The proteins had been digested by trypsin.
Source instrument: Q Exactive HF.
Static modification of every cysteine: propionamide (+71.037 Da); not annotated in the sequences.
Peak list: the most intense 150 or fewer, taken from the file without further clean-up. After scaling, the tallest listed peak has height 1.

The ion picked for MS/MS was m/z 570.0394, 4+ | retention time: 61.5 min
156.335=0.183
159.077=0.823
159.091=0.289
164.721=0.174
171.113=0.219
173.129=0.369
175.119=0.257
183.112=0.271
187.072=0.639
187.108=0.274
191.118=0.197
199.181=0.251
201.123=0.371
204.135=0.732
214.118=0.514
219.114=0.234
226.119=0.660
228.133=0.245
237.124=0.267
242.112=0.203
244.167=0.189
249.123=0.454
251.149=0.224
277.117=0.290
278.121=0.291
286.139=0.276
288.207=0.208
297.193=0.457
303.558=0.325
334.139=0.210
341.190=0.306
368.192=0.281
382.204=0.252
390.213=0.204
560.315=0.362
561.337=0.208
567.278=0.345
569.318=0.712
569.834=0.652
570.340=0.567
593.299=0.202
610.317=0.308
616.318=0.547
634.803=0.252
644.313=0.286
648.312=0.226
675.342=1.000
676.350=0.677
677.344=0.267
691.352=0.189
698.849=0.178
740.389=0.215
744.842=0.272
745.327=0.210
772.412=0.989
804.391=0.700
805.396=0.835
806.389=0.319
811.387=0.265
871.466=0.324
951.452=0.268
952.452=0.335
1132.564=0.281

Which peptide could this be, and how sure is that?
- GPAVGIDLGTTYSCVGVFQHGK - very high

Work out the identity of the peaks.
y2: 204.135
y3: 341.190
y5: 616.318
y7: 772.412
y8: 871.466
y10: 1132.564
y11++: 648.312
y12++: 698.849
b3: 226.119
b5: 382.204
b7: 610.317
y2-NH3: 187.108
internal-AVG: 228.133
internal-GID: 286.139

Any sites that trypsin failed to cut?
Zero missed sites.

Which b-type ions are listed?
b3, b5 and b7.

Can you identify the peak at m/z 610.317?
The signal at m/z 610.317 is annotated b7: the first 7 residues (GPAVGID), charge 1+.